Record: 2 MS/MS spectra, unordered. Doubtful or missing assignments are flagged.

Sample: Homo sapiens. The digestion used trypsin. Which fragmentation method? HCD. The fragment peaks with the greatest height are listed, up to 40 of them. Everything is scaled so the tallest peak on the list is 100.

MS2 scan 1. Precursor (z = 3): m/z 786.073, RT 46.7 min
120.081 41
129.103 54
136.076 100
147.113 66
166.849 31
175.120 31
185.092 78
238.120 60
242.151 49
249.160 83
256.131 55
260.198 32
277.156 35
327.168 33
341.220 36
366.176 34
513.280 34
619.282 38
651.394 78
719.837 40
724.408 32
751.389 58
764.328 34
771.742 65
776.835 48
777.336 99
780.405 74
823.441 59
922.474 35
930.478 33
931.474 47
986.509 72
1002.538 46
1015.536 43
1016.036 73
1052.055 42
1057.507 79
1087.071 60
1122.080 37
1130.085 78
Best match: PSAAGINLMIGSTR[Deamidated]YGDGPRPPK
Chance of being right: 55%
Other candidates: PSAAGIN[Deamidated]LMIGSTRYGDGPRPPK (confidence 45%)
Peak identities (best match): 147.113 y1, 341.220 y3, 249.160 y4^2, 651.394 y6, 823.441 y8, 986.509 y9, 751.389 y14^2, 930.478 y17^2, 1015.536 y19^2, 1130.085 y22^2, 185.092 b2, 256.131 b3, 327.168 b4, 724.408 b8, 129.103 y1-H2O, 238.120 b3-H2O, 366.176 b5-H2O, 780.405 precursor-NH3^3, 242.151 internal-AGI, 136.076 Y immonium, 1016.036 y19^2+i

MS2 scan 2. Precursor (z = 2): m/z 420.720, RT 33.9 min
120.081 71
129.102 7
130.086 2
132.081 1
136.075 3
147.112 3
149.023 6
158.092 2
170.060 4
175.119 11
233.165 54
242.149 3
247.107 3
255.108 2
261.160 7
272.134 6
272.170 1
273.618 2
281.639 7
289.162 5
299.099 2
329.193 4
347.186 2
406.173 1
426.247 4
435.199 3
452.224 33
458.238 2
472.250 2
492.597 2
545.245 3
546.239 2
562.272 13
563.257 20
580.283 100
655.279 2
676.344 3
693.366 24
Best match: FLQYNR
Chance of being right: 50%
Other candidates: FIQYNR (confidence 50%)
Peak identities (best match): 175.119 y1, 289.162 y2, 452.224 y3, 580.283 y4, 693.366 y5, 347.186 y5^2, 261.160 b2, 158.092 y1-NH3, 272.134 y2-NH3, 435.199 y3-NH3, 562.272 y4-H2O, 563.257 y4-NH3, 676.344 y5-NH3, 233.165 a2, 242.149 internal-LQ, 406.173 internal-QYN, 120.081 F immonium, 136.075 Y immonium